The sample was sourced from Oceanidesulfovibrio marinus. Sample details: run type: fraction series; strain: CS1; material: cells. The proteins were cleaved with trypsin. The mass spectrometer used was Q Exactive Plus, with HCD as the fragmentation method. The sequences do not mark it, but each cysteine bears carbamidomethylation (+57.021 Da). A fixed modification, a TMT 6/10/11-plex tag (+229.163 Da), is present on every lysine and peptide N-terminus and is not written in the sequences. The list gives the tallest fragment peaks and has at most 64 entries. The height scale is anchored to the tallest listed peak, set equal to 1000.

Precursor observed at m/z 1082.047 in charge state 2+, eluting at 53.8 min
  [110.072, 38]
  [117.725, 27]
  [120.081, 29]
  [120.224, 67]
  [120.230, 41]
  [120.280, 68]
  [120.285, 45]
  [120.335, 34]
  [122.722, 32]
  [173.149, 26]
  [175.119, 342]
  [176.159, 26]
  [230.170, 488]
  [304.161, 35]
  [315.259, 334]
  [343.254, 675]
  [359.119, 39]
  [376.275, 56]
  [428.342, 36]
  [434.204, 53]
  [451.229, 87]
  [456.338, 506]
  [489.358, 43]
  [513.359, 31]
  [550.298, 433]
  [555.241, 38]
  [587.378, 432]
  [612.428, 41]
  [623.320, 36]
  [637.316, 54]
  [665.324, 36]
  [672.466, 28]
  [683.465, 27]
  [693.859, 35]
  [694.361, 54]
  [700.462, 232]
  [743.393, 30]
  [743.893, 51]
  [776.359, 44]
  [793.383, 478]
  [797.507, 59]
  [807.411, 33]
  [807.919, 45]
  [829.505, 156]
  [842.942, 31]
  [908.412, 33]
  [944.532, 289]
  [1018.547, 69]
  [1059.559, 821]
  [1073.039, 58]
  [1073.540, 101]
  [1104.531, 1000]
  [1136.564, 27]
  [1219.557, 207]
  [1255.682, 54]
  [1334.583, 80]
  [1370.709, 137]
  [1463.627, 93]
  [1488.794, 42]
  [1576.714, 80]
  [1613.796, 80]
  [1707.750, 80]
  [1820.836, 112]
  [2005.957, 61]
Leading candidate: ILMLEDDPVDQDVFER (0.99)
Formula: C92[13C]4H152N21[15N]O32S
Calculated monoisotopic mass: 2162.0768 Da
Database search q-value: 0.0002
Measured neutral mass: 2162.079 Da
Annotation:
| m/z | ion |
|---|---|
| 1104.53 | y9 |
| 1059.56 | b7 |
| 343.25 | b1 |
| 456.34 | b2 |
| 230.17 | whole tag |
| 793.38 | y6 |
| 550.30 | y4 |
| 587.38 | b3 |
| 175.12 | y1 |
| 315.26 | a1 |
| 944.53 | b6 |
| 700.46 | b4 |
| 1219.56 | y10 |
| 829.51 | b5 |
| 1370.71 | b10 |
| 1820.84 | y15 |
| 1073.54 | precursor-NH3++ |
| 1463.63 | y12 |
| 451.23 | y3 |
| 1707.75 | y14 |
| 1613.80 | b12 |
| 1334.58 | y11 |
| 1576.71 | y13 |
| 1073.04 | precursor-H2O++ |
| 1255.68 | b9 |
| 434.20 | y3-NH3 |
| 776.36 | y6-NH3 |
| 359.12 | int DQD |
| 555.24 | int PVDQD |
| 428.34 | a2 |
| 665.32 | y5 |
| 304.16 | y2 |
| 908.41 | y7 |
| 120.08 | imm(F) |
| 672.47 | a4 |